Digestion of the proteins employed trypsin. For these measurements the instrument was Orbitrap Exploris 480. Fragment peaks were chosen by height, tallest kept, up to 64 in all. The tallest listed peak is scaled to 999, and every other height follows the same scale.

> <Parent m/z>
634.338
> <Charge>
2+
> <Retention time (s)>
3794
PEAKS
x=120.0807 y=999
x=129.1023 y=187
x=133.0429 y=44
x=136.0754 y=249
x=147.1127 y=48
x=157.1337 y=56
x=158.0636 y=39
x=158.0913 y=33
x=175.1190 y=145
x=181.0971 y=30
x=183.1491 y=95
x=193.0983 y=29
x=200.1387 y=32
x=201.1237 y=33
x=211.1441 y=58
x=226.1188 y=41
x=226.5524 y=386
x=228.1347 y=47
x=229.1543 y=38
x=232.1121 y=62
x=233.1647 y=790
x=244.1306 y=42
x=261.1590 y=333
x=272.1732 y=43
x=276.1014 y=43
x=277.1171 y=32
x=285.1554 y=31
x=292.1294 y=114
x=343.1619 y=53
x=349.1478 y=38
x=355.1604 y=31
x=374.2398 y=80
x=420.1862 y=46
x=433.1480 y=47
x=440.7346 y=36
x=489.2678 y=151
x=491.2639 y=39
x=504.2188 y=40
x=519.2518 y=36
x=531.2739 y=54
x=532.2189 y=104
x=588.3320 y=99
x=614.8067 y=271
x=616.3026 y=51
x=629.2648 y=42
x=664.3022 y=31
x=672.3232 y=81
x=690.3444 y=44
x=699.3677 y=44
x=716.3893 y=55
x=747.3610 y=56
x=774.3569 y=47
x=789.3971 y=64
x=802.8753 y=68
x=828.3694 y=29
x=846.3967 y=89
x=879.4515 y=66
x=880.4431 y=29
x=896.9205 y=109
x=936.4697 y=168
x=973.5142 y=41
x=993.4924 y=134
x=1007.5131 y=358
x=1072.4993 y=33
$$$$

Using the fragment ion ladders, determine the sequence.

The precursor sits at m/z 634.338 with charge 2+, so the neutral mass is 1266.661 Da.

Starting from water plus a proton (19.018), the y series reads from the C-terminus:
y1 147.1127: +128.0949 = K
y3 374.2398: +227.1271 = possibly A + R, or L/I + N, or Q + V
y4 489.2678: +115.0280 = D
y5 588.3320: +99.0642 = V
y6 716.3893: +128.0573 = Q
y7 879.4515: +163.0622 = Y
y8 936.4697: +57.0182 = G
Beyond the last y ion, up to the whole peptide (MH+): 331.20 = an unread stretch

The b ions, taken from the N-terminus, build up from a proton (1.007):
b2 261.1590: +260.1517 = possibly F + L/I
b? 1007.5131: +746.3541 = an unread stretch
The gap from the last b ion to the whole peptide (MH+, less water) is 242.15, which corresponds to possibly E + L/I, or K + N

The complement of y 936.4697 lies 71.05 from b 261.1590: A
The complement of y 374.2398 lies 113.08 from b 1007.5131: L/I
The complement of y 147.1127 lies 114.05 from b 1007.5131: N

So far the sequence reads (260.1517 Da)AGYQVDLNK, with masses in place of the unread parts. L is written for L/I.

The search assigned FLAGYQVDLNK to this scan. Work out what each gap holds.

Gap 260.1517 -> FL (260.152)
The peptide's calculated mass is 1266.661 Da.

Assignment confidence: very high, 99%
Fragment annotation: 120.0807 Imm-F, 233.1647 a2+, 1007.5131 b9+, 261.1590 b2+, 136.0754 Imm-Y, 129.1023 y1-H2O+, 936.4697 y8+, 489.2678 y4+, 292.1294 int. YQ, 588.3320 y5+, 374.2398 y3+, 879.4515 y7+, 716.3893 y6+, 343.1619 int. QVD, 147.1127 y1+, 228.1347 int. QV, 420.1862 int. AGYQ, 699.3677 y6-NH3+, 244.1306 y2-NH3+, 349.1478 int. GYQ, 200.1387 int. QV-CO